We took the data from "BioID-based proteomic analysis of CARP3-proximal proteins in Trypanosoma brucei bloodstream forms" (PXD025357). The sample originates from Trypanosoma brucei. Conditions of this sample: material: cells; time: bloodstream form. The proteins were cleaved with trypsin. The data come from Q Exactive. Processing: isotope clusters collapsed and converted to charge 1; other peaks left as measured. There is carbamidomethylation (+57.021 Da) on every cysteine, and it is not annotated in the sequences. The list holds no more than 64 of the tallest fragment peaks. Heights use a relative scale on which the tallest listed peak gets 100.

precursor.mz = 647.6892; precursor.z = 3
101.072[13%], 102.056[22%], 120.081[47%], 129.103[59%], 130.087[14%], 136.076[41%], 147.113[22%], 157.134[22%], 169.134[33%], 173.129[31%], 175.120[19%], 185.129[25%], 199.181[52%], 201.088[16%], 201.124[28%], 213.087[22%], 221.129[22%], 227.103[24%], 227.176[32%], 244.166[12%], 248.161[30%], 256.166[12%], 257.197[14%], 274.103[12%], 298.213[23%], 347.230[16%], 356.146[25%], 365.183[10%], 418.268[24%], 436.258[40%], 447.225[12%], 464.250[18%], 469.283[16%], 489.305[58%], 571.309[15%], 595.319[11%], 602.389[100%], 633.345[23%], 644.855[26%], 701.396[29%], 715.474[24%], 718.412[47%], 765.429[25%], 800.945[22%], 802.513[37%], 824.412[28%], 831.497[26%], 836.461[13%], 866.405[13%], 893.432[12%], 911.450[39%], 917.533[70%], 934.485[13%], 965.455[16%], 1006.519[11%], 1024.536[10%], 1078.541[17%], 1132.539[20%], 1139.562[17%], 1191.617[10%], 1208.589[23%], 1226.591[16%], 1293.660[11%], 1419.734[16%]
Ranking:
1) KKPDPEESLDSILAAVTK [0.99]
Mass error: -0.4 ppm
Intensity explained: 59%
Cleavages seen: 13 of 17
From protein: glutamate--tRNA ligase (Tb06.26G9.450, Q587C5)
Protein positions: 489-506
Species: Trypanosoma brucei
Measured neutral mass: 1940.046 Da
Annotation:
101.072[13%] (unassigned), 102.056[22%] (imm E), 120.081[47%] (unassigned), 129.103[59%] (b2++), 130.087[14%] (y1-NH3+), 136.076[41%] (unassigned), 147.113[22%] (y1+), 157.134[22%] (internal LA-CO), 169.134[33%] (unassigned), 173.129[31%] (unassigned), 175.120[19%] (unassigned), 185.129[25%] (internal LA), 199.181[52%] (internal IL-CO), 201.088[16%] (unassigned), 201.124[28%] (y4-NH3++), 213.087[22%] (internal PD), 221.129[22%] (unassigned), 227.103[24%] (internal PE), 227.176[32%] (internal IL), 244.166[12%] (unassigned), 248.161[30%] (y2+), 256.166[12%] (internal LAA), 257.197[14%] (b2+), 274.103[12%] (unassigned), 298.213[23%] (internal ILA), 347.230[16%] (y3+), 356.146[25%] (internal PEE), 365.183[10%] (unassigned), 418.268[24%] (y4+), 436.258[40%] (unassigned), 447.225[12%] (b8-H2O++), 464.250[18%] (unassigned), 469.283[16%] (b4+), 489.305[58%] (y5+), 571.309[15%] (unassigned), 595.319[11%] (unassigned), 602.389[100%] (y6+), 633.345[23%] (unassigned), 644.855[26%] (unassigned), 701.396[29%] (unassigned), 715.474[24%] (y7+), 718.412[47%] (unassigned), 765.429[25%] (unassigned), 800.945[22%] (unassigned), 802.513[37%] (y8+), 824.412[28%] (b7+), 831.497[26%] (unassigned), 836.461[13%] (unassigned), 866.405[13%] (unassigned), 893.432[12%] (b8-H2O+), 911.450[39%] (b8+), 917.533[70%] (y9+), 934.485[13%] (unassigned), 965.455[16%] (unassigned), 1006.519[11%] (b9-H2O+), 1024.536[10%] (b9+), 1078.541[17%] (unassigned), 1132.539[20%] (unassigned), 1139.562[17%] (b10+), 1191.617[10%] (unassigned), 1208.589[23%] (b11-H2O+), 1226.591[16%] (b11+), 1293.660[11%] (unassigned), 1419.734[16%] (unassigned)